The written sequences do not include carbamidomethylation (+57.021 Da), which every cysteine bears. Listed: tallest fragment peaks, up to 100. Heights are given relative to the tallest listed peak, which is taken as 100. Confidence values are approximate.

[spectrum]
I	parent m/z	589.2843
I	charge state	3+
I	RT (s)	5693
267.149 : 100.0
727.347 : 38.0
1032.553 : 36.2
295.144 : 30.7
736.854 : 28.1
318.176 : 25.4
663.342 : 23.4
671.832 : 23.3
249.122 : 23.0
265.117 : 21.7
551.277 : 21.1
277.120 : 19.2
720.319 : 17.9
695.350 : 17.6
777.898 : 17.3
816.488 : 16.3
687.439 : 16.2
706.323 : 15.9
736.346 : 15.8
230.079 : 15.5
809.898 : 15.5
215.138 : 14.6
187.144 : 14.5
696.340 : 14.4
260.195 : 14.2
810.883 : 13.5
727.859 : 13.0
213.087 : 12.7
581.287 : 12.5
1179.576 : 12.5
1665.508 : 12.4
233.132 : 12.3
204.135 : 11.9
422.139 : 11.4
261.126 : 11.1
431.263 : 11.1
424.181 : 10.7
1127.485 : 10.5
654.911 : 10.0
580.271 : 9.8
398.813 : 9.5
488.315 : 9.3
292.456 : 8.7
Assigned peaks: y2 = 260.20, y4 = 488.32, y6 = 687.44, y7 = 816.49, y9 = 1032.55, y10 = 1179.58, y11^2 = 671.83, y12^2 = 736.35, y13^2 = 809.90, b2 = 295.14, b3 = 424.18, y10-H2O^2 = 581.29, y12-H2O^2 = 727.35, a2 = 267.15, internal-FE-CO = 249.12, internal-FE = 277.12, y12^2+i = 736.85
Putative peptide: FFEYM(ox)TDEAKEVIK, very strong
Mods: oxidation on M5
Chemical formula: C81H120N16O26S
Calculated mass: 1764.8280 Da
Precursor mass error: +1.7 ppm
Share of listed intensity explained: 53%
Bond coverage: 9 of 13
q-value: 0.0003
From protein: Ferredoxin oxidoreductase beta subunit (forB1, O67255)
Organism: Aquifex aeolicus
Neutral mass: 1764.831 Da
Stretches of unproven order: T6-D7, A9-K10, E11-V12, I13-K14

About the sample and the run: Species of origin: Aquifex aeolicus. Recorded for this sample: strain: VF5; material: cells; medium: SME mineral medium with H2/CO2 and thiosulfate; time: late exponential phase; extract: soluble fraction. The proteins had been digested by trypsin. Fragment spectra were generated by HCD and measured on Q Exactive.